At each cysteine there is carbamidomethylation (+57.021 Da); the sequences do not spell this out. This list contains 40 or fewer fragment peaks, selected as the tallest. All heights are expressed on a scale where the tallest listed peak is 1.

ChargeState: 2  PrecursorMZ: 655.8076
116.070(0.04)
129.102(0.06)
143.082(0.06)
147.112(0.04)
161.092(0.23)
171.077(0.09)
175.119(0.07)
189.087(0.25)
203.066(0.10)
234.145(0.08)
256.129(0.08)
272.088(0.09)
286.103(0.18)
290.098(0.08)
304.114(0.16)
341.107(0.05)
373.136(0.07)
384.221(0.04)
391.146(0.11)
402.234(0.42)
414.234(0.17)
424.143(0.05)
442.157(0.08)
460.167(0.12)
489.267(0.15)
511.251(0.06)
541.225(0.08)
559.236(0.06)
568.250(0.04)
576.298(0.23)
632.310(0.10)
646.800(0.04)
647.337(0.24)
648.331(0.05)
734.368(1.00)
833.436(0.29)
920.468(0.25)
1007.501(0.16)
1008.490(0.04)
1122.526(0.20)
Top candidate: TSDSSVSASSPASK (secure, 99%)
Modifications: none | Calculated mass: 1309.5998 Da | Mass error: +0.7 ppm | Intensity explained: 84% | Cleavages seen: 11 of 13 | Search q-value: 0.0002 | Observed mass: 1309.601 Da | Stretches of unproven order: T1-S2, P11-A12
Peak labels:
147.11	y1 +K
234.15	y2 +S
402.23	y4 +PA
489.27	y5 +S
576.30	y6 +S
647.34	y7 +A
734.37	y8 +S
833.44	y9 +V
920.47	y10 +S
1007.50	y11 +S
1122.53	y12 +D
189.09	b2 +TS
304.11	b3 +D
391.15	b4 +S
129.10	y1-H2O
384.22	y4-H2O
171.08	b2-H2O
286.10	b3-H2O
373.14	b4-H2O
460.17	b5-H2O
559.24	b6-H2O
161.09	a2
646.80	precursor-H2O^2+
203.07	int SD
256.13	int SPA
272.09	int SDS-H2O
290.10	int SDS

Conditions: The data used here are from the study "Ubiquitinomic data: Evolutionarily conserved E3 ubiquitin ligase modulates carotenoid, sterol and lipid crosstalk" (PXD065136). The sample was sourced from Phaffia rhodozyma. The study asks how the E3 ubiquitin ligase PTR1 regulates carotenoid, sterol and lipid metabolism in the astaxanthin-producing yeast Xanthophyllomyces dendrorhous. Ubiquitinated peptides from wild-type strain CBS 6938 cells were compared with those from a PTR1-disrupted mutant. Sample details: strain: CBS 6938; genotype: wild type; material: cells; time: 12 h culture; extract: K-ε-GG ubiquitin remnant peptide enrichment. The proteins had been digested by trypsin. MS2 spectra: HCD, acquired on Q Exactive HF-X.